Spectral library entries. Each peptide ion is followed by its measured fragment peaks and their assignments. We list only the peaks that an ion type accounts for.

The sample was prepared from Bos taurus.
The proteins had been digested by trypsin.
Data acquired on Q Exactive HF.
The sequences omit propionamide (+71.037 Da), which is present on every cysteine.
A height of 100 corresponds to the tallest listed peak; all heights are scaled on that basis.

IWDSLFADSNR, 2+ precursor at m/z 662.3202
(120.081, 100.0) immonium F
(158.093, 15.8) y1-NH3+
(159.092, 28.0) immonium W
(175.119, 45.9) y1+
(272.175, 35.8) a2+
(300.170, 28.4) b2+
(415.200, 20.3) b3+
(491.220, 16.0) y4+
(562.255, 20.6) y5+
(709.330, 76.3) y6+
(909.442, 50.6) y8+
(1024.469, 74.2) y9+
Chance of being right: 99%

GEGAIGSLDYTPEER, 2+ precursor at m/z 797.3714
(136.077, 11.5) immonium Y
(187.072, 15.7) b2+
(244.093, 29.3) b3+
(287.136, 22.9) y2-NH3+
(315.131, 38.8) b4+
(530.256, 34.6) y4+
(631.305, 24.1) y5+
(794.368, 35.7) y6+
(909.397, 35.7) y7+
(1022.469, 21.9) y8+
(1109.512, 19.4) y9+
(1166.533, 100.0) y10+
(1279.611, 13.7) y11+
Chance of being right: 99%

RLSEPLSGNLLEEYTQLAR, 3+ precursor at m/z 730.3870
(175.119, 37.9) y1+
(285.156, 36.8) int GNL
(486.267, 23.8) b4+
(534.296, 41.2) b10++
(588.343, 24.2) y5+
(696.402, 23.8) b6+
(751.414, 43.3) y6+
(880.459, 44.9) y7+
(954.501, 86.5) b9+
(1009.493, 100.0) y8+
(1067.579, 40.4) b10+
(1122.577, 38.0) y9+
Chance of being right: 99%